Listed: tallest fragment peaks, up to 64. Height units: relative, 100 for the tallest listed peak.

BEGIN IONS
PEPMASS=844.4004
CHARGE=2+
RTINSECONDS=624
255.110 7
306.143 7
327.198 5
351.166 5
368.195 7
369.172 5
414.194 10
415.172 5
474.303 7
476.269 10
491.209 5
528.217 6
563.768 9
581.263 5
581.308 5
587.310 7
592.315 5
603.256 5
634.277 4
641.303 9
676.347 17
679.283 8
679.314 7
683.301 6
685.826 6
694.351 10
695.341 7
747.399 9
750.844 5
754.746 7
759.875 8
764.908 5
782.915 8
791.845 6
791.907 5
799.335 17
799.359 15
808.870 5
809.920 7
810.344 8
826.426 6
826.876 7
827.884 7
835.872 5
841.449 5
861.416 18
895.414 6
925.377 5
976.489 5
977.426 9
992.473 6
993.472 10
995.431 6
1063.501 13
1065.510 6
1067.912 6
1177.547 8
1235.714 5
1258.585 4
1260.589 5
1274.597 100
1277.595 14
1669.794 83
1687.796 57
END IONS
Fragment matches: 476.269 (y4) | 676.347 (y6 +AE) | 747.399 (y7 +A) | 861.416 (y8 +N) | 992.473 (y9 +M) | 1063.501 (y10 +A) | 1177.547 (y11 +N) | 1274.597 (y12 +P) | 694.351 (y13²⁺ +L) | 414.194 (b3 +(cam)-QDL) | 587.310 (y5-H2O) | 685.826 (y13-NH3²⁺) | 679.314 (b6-NH3) | 810.344 (b7-NH3) | 995.431 (b9-NH3) | 835.872 (prec-NH3²⁺) | 1687.796 (prec) | 528.217 (internal PNAMN)
Putative peptide: (cam)-QDLPNAMNAAEITDK [likely]

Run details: The sample material stems from Mus musculus. Experimental condition: method: nanoLC-MS/MS, timsTOF Pro. Digestion of the proteins employed trypsin.